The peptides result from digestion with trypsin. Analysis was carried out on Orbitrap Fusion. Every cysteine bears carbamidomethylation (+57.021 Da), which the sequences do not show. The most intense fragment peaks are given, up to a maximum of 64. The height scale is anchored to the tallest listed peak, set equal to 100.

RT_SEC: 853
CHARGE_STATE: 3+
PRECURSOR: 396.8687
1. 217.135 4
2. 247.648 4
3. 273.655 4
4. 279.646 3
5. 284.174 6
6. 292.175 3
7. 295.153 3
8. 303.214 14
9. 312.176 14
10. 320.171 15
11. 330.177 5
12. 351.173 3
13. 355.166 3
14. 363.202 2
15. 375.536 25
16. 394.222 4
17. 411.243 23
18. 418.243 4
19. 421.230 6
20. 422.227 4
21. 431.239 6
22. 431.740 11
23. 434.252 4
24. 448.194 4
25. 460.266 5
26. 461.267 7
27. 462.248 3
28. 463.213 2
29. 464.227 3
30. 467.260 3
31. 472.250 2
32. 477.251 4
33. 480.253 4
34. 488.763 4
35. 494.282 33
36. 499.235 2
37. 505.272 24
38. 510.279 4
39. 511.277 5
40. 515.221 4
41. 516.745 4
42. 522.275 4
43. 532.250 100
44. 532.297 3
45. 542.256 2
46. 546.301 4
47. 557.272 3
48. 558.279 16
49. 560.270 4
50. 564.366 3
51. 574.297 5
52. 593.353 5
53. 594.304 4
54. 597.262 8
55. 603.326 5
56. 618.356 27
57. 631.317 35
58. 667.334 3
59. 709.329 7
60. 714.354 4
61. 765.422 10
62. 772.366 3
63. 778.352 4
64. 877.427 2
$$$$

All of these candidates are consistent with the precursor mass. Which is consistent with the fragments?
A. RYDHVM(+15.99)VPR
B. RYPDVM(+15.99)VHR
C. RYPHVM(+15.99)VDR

The peptide is RYPDVM(+15.99)VHR (B). The matched b and y ions number 2 for A, 11 for B and 3 for C.

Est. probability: 99%
Matched peaks:
- b4, 532.25
- b5, 631.32
- y4-CH4SO, 494.28
- prec-CH4SO^3+, 375.54
- y3, 411.24
- y4, 558.28
- b2, 320.17
- y2, 312.18
- a5, 603.33
- y5-CH4SO, 593.35
- y8^2+, 516.75
- b4-NH3, 515.22
- b6, 778.35
- y3-NH3, 394.22
- b6-CH4SO, 714.35
- a2, 292.18
- y2-NH3, 295.15
- y6, 772.37
- y4^2+, 279.65
- b7, 877.43
- b8-NH3^2+, 499.24